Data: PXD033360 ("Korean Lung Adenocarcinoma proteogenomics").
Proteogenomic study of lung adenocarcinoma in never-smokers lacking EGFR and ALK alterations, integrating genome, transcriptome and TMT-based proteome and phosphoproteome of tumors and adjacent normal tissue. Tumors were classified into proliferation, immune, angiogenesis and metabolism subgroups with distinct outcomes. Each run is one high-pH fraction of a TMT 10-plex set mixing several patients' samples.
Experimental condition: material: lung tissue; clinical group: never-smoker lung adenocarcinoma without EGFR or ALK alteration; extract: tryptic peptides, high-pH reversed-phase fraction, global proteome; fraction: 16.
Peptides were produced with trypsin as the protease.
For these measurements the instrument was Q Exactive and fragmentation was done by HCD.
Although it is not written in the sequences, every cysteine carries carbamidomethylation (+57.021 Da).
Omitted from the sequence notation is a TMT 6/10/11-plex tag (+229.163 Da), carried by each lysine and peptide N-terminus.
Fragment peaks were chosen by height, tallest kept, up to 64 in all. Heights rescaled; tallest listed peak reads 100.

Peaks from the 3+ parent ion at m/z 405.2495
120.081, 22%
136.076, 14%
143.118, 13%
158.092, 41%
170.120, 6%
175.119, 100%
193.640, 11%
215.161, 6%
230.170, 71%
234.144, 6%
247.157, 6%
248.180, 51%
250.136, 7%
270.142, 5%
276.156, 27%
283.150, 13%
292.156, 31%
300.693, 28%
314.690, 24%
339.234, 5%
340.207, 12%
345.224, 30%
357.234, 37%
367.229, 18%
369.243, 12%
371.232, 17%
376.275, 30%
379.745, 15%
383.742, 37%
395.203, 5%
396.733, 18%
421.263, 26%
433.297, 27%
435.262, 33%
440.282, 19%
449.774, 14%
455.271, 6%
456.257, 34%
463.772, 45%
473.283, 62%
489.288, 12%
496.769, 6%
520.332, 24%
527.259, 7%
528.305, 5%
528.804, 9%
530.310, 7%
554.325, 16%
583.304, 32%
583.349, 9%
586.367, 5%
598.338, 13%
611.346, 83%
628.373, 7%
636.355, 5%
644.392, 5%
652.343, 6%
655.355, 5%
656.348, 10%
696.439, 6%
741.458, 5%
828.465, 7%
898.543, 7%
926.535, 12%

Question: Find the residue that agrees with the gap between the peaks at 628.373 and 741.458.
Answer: The observed gap, 113.085, agrees with the residue mass of leucine or isoleucine (L/I), 113.084.

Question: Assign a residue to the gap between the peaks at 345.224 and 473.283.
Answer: The match is glutamine (Q): gap 128.059, residue mass 128.059.

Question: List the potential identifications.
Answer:
1. RANGIQGLR [99%]

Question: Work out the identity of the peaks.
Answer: y1 175.119; y3 345.224; y4 473.283; y5 586.367; y8 828.465; b1++ 193.640; b4 628.373; b4++ 314.690; b5 741.458; b5++ 371.232; b6++ 435.262; b7 926.535; b7++ 463.772; y1-NH3 158.092; y4-H2O 455.271; y4-NH3 456.257; b2-NH3 440.282; b3-NH3 554.325; b4-NH3 611.346; a7 898.543; intact tag 230.170

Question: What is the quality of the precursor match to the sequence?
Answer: Since the calculated m/z is 405.2491, the error works out to +1.1 ppm.

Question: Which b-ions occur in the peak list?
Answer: b1, b4, b5, b6 and b7.

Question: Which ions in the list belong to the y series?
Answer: y1, y3, y4, y5 and y8.